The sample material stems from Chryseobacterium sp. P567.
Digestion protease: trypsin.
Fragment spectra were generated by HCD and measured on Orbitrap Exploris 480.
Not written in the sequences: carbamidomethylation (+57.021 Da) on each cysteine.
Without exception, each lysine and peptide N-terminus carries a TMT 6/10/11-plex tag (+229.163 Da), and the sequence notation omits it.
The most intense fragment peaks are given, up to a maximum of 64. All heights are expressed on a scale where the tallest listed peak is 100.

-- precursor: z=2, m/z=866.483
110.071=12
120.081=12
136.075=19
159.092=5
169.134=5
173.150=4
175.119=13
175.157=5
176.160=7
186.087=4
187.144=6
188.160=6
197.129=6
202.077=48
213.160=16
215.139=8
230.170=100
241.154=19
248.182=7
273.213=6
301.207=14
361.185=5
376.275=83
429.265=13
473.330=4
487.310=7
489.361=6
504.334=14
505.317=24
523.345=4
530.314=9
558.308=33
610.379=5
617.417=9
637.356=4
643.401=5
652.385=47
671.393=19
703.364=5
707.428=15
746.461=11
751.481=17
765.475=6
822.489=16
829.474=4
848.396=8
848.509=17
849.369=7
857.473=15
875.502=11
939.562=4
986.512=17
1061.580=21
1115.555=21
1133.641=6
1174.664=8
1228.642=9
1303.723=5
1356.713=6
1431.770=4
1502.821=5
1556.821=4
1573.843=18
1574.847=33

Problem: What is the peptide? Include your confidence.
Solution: AQEIWEEIQK [0.90]

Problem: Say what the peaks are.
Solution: imm W 159.092 | intact tag 230.170 | a(1) 273.213 | b(1) 301.207 | y(1) 376.275 | b(2) 429.265 | y(2)-NH3 487.310 | y(2) 504.334 | a(3) 530.314 | b(3) 558.308 | y(3) 617.417 | a(4) 643.401 | b(4) 671.393 | y(4) 746.461 | a(5) 829.474 | b(5) 857.473 | y(5) 875.502 | b(6) 986.512 | y(6) 1061.580 | b(7) 1115.555 | y(7) 1174.664 | b(8) 1228.642 | y(9) 1431.770

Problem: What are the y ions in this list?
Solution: y1, y2, y3, y4, y5, y6, y7 and y9.

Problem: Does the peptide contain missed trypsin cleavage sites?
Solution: There are none.

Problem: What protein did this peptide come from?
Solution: RNA ligase (ATP) (EU348_14590, A0A411DPP0, Chryseobacterium indologenes), residues 252 to 261.